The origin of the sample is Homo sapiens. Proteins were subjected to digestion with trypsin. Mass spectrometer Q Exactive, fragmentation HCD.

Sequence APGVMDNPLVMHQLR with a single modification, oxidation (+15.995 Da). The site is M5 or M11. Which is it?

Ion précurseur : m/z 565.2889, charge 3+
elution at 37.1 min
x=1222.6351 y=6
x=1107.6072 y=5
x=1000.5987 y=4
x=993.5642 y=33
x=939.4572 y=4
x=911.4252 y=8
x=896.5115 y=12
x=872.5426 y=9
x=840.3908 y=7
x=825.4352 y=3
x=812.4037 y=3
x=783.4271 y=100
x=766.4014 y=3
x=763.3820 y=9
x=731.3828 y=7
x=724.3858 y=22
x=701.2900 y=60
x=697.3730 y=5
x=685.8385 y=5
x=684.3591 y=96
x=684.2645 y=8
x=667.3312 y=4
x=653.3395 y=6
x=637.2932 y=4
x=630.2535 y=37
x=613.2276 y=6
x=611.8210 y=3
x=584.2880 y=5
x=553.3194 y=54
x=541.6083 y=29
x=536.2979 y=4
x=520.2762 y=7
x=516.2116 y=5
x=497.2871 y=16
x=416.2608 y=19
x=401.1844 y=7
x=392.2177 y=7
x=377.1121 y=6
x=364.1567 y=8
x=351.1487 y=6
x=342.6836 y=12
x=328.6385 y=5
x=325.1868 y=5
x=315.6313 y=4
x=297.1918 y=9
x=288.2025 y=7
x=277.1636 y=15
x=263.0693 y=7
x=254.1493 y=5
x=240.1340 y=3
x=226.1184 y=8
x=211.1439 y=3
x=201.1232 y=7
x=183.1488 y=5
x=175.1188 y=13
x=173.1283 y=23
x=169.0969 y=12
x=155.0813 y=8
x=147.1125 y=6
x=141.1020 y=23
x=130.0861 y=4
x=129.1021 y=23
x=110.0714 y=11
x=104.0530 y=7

For y5 at 684.3591, b7 at 701.2900 and y6 at 783.4271, M5 gives a match and placement on M11 gives none. APGVM(+15.99)DNPLVMHQLR, with M5 as the site.

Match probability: 99%
Fragment assignments: 175.1188 = y1 +R; 288.2025 = y2 +L; 416.2608 = y3 +Q; 553.3194 = y4 +H; 277.1636 = y4^2; 684.3591 = y5 +M; 342.6836 = y5^2; 783.4271 = y6 +V; 392.2177 = y6^2; 896.5115 = y7 +L; 993.5642 = y8 +P; 497.2871 = y8^2; 1107.6072 = y9 +N; 1222.6351 = y10 +D; 611.8210 = y10^2; 763.3820 = y13^2 +GVM(+15.99); 541.6083 = y14^3 +P; 169.0969 = b2 +AP; 226.1184 = b3 +G; 325.1868 = b4 +V; 701.2900 = b7 +M(+15.99)DN; 911.4252 = b9 +PL; 536.2979 = y4-NH3; 667.3312 = y5-NH3; 766.4014 = y6-NH3; 731.3828 = y13-CH4SO^2; 637.2932 = b7-CH4SO; 684.2645 = b7-NH3; 141.1020 = a2; 297.1918 = a4; 155.0813 = int(PG); 183.1488 = int(PL-CO); 211.1439 = int(PL); 254.1493 = int(PGV); 263.0693 = int(M(+15.99)D); 377.1121 = int(M(+15.99)DN); 401.1844 = int(PGVM(+15.99)); 516.2116 = int(PGVM(+15.99)D); 630.2535 = int(PGVM(+15.99)DN); 104.0530 = immonium M; 110.0714 = immonium H